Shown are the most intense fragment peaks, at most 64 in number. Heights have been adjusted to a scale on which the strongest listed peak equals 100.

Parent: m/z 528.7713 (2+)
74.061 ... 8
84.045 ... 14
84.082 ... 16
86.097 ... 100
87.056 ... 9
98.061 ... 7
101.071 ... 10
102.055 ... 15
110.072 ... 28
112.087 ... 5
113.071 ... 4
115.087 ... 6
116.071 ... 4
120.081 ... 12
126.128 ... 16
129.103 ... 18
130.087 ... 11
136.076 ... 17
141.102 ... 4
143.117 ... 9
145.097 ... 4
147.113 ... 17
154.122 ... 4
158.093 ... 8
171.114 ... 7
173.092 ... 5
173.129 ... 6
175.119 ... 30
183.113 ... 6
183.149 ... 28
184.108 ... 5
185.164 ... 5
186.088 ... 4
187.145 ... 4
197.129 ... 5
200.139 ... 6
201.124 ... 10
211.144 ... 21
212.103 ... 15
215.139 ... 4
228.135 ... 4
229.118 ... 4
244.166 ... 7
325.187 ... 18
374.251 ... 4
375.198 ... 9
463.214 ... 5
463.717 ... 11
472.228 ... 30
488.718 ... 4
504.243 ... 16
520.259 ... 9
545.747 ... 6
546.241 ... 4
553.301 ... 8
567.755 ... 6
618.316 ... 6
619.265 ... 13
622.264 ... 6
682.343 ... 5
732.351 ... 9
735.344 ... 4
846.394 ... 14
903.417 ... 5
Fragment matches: y1 +R at 175.119 | y3 +EA at 375.198 | y4 +E at 504.243 | y5 +D at 619.265 | y8^2+ +NLP at 472.228 | b2 +LN at 228.135 | b5 +LPD at 553.301 | b6 +E at 682.343 | y1-NH3 at 158.093 | y8-NH3^2+ at 463.717 | a2 at 200.139 | precursor-NH3^2+ at 520.259 | int. NLP at 325.187 | E-H2O immonium at 84.045 | L/I immonium at 86.097 | N immonium at 87.056 | E immonium at 102.055 | R-NH3 immonium at 112.087
Candidate sequences:
1. LNLPDEEAR (prob. 95%)
Modified residues: none | Precursor error: +3.1 ppm | Share of listed intensity explained: 43% | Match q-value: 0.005 | From protein: Spastin homolog (spas-1, Q8MNV0) | Neutral mass: 1055.528 Da | Specificity: one end was not made by the enzyme

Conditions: Species in the dataset: Caenorhabditis elegans and Homo sapiens. The digest was prepared with trypsin. MS2 spectra: HCD, acquired on Q Exactive HF.